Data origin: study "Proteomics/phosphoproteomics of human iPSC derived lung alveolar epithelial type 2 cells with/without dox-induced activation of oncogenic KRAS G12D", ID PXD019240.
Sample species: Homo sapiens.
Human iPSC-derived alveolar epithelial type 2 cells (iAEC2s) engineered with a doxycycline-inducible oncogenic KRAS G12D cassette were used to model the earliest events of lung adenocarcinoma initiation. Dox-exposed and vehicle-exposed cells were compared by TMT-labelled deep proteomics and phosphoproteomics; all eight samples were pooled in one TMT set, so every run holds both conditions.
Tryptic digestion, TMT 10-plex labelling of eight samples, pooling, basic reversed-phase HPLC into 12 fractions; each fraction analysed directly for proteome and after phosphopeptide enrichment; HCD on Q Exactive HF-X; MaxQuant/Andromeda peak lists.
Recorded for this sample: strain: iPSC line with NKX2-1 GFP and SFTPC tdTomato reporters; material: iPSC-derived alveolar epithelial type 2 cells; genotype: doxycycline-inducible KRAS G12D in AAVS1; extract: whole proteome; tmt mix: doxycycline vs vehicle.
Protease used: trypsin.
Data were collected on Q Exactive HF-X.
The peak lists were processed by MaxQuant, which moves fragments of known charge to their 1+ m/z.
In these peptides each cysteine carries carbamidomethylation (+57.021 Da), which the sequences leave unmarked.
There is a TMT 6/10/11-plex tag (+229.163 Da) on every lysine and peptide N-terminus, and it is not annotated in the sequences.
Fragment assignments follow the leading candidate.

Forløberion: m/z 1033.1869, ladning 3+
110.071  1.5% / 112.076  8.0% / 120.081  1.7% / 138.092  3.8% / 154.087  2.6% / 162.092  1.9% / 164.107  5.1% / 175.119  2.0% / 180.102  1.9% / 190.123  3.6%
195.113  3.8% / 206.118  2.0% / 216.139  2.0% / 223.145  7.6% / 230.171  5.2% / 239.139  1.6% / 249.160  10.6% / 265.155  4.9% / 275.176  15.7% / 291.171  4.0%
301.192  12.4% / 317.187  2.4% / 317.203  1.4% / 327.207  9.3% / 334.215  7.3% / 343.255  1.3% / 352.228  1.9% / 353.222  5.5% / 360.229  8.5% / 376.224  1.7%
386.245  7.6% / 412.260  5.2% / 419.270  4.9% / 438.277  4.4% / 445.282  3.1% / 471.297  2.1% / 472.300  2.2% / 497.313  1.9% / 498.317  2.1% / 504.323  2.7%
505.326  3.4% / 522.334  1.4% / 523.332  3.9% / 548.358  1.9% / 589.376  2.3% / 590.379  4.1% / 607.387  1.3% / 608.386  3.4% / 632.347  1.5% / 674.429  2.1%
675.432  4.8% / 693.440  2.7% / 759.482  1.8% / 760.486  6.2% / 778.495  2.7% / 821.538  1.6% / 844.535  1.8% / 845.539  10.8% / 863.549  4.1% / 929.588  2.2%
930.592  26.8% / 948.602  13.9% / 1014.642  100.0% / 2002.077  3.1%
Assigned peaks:
175.119,y1
548.358,y4
317.203,b1
632.347,b4
120.081,imm F
230.171,intact tag
Sequence: SVTDCTSNFCLFQSNSKDLLFR (0.60)
Precursor neutral mass: 3096.539 Da